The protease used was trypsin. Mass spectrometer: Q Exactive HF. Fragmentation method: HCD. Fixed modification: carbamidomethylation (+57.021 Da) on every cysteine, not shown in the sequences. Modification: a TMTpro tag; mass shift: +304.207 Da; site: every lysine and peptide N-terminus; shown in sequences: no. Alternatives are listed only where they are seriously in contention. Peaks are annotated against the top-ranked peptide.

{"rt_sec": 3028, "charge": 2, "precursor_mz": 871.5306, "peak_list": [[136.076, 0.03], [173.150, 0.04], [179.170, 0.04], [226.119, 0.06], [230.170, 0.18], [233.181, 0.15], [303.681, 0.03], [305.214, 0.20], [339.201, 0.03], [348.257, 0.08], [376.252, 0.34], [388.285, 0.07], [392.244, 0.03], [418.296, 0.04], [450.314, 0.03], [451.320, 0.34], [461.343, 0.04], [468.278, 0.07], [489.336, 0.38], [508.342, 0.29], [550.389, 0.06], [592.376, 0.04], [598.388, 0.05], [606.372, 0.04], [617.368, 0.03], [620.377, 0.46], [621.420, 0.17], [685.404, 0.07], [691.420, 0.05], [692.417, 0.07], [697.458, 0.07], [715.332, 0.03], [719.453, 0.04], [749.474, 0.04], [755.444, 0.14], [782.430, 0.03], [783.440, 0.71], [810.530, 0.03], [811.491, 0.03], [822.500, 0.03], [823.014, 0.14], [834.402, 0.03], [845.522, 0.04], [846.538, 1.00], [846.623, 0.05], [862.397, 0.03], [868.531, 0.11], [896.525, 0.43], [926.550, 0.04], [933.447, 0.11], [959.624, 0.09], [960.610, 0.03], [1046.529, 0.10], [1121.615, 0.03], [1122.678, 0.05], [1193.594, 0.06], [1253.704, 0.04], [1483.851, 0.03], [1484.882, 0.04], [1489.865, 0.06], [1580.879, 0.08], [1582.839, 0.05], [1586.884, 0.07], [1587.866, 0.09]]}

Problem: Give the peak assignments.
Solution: 451.320 y1+; 508.342 y2+; 621.420 y3+; 846.538 y5+; 959.624 y6+; 1122.678 y7+; 376.252 b1+; 489.336 b2+; 620.377 b3+; 783.440 b4+; 896.525 b5+; 348.257 a1+; 461.343 a2+; 592.376 a3+; 755.444 a4+; 868.531 a5+; 226.119 PQ internal; 339.201 IPQ internal; 136.076 imm. Y; 305.214 tag ion

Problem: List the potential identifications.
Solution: ALMYIPQLGK - 99%

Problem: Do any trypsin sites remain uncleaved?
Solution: Missed sites: 0.

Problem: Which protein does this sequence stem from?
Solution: Probable E3 ubiquitin-protein ligase HECTD4 (HECTD4, Q9Y4D8), residues 1695 to 1704.

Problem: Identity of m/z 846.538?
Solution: m/z 846.538 is identified as y5+, representing the last 5 residues (PQLGK), charge 1+.